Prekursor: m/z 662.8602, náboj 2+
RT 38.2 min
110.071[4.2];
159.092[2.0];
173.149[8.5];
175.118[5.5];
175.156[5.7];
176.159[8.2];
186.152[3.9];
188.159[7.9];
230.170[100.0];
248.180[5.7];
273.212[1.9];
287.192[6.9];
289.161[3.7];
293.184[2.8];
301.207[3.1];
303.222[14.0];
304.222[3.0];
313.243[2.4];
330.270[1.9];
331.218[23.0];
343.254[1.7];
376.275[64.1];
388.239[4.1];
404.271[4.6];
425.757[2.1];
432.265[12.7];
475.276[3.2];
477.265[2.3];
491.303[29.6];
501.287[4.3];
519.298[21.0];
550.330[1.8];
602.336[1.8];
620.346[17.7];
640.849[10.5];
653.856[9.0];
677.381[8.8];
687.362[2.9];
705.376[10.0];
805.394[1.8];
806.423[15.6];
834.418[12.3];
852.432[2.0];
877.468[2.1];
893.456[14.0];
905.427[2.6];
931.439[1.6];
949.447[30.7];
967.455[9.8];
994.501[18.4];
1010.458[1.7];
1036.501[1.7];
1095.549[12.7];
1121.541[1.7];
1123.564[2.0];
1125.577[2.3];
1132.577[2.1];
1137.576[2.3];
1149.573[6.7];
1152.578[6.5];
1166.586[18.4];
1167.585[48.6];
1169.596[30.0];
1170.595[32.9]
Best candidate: [+229.1629]-TTSWEDK[+229.1629]
Match confidence: almost certain, 99%
Calculated monoisotopic mass: 1323.7076 Da
Mass error: -1.3 ppm
Backbone bonds with an ion: 6 of 6
Annotated peaks: 159.09 = W immonium, 230.17 = whole tag, 303.22 = a1, 331.22 = b1, 376.28 = y1, 404.27 = a2, 432.27 = b2, 491.30 = y2, 501.29 = b3-H2O, 519.30 = b3, 602.34 = y3-H2O, 620.35 = y3, 653.86 = precursor-H2O++, 677.38 = a4, 687.36 = b4-H2O, 705.38 = b4, 806.42 = y4, 834.42 = b5, 893.46 = y5, 931.44 = b6-H2O, 949.45 = b6, 994.50 = y6

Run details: Species listed for the study: Homo sapiens and Mus musculus. Sample details: method: TMT isobaric labelling, high pH reversed-phase fractionation, nanoLC-MS/MS DDA; fraction: fraction 10. Digestion: trypsin. Fragmentation method: HCD.